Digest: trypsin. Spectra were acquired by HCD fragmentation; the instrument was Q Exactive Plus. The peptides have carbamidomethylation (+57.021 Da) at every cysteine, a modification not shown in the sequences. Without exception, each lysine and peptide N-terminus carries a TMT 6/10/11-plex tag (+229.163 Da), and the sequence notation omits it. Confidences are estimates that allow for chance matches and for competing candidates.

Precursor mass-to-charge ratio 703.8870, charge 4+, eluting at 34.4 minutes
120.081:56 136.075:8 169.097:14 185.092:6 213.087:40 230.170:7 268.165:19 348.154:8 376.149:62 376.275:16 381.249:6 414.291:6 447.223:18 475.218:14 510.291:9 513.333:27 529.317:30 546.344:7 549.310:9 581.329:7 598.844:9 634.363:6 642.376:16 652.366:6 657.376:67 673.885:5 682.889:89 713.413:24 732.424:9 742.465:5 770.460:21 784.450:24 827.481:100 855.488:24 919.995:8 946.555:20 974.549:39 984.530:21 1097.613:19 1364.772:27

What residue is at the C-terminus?
It is lysine (K).

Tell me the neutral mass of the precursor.
2811.519 Da, which is the difference m/z − 1.00728 multiplied by 4.

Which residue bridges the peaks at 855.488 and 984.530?
The interval measures 129.042 and matches glutamate (E), residue mass 129.043.

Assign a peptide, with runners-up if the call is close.
- ALDQLGFPDYVPAVLEAAAEHK - 99%

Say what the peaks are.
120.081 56 imm. F
136.075 8 imm. Y
169.097 14 PA internal
185.092 6 PD-28 internal
213.087 40 PD internal
230.170 7 cleaved tag
268.165 19 VPA internal
348.154 8 ?
376.149 62 PDY internal
376.275 16 y1
381.249 6 PAVL internal
414.291 6 b2
447.223 18 ?
475.218 14 PDYV internal
510.291 9 PAVLE internal
513.333 27 y2
529.317 30 b3
546.344 7 ?
549.310 9 y8^2
581.329 7 PAVLEA internal
598.844 9 y9^2
634.363 6 y10^2
642.376 16 y3
652.366 6 ?
657.376 67 b4
673.885 5 y11-18^2
682.889 89 y11^2
713.413 24 y4
732.424 9 y12^2
742.465 5 a5
770.460 21 b5
784.450 24 y5
827.481 100 b6
855.488 24 y6
919.995 8 y15^2
946.555 20 a7
974.549 39 b7
984.530 21 y7
1097.613 19 y8
1364.772 27 y11

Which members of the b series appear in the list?
b2, b3, b4, b5, b6 and b7.

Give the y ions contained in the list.
y1, y2, y3, y4, y5, y6, y7, y8, y9, y10, y11, y12 and y15.

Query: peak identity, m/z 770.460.
m/z 770.460 represents b5, namely the first 5 residues (ALDQL), charge 1+.

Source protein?
NCT transcriptional regulatory complex subunit B (CTHT_0012330, G0S148, Chaetomium thermophilum), residues 89 to 110.